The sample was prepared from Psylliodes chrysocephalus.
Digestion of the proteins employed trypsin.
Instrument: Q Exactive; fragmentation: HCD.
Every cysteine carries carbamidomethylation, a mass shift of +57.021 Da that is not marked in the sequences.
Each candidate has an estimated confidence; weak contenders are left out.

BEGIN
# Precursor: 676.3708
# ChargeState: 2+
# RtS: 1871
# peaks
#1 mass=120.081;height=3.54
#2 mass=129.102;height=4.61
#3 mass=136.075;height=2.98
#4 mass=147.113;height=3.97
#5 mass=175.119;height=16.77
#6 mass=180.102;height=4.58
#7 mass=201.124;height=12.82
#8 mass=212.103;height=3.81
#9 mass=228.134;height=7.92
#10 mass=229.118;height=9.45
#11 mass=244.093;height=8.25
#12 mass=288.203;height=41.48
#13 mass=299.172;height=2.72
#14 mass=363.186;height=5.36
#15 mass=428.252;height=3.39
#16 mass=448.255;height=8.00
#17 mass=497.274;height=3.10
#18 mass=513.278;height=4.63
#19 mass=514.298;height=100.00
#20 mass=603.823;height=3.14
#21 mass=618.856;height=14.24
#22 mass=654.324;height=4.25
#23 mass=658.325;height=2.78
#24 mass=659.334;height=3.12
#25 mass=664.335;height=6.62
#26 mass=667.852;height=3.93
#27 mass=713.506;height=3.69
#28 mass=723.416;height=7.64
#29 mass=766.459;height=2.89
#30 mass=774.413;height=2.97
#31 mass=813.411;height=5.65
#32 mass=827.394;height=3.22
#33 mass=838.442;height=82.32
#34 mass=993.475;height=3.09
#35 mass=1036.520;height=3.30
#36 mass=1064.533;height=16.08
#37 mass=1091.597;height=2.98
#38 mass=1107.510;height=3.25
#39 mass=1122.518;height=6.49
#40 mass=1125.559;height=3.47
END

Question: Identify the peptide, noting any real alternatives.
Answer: DQIRPLDPEIR
Confidence in the match: 0.99

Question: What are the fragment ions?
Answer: 175.119 (y1), 201.124 (internal-LD-CO), 229.118 (internal-LD), 244.093 (b2), 288.203 (y2), 497.274 (y4-NH3), 513.278 (b4), 514.298 (y4), 618.856 (y10²⁺), 667.852 (p-NH3²⁺), 723.416 (b6), 838.442 (b7), 1064.533 (b9)

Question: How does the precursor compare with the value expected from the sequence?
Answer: Error in ppm: +1.1 (calculated m/z 676.3701).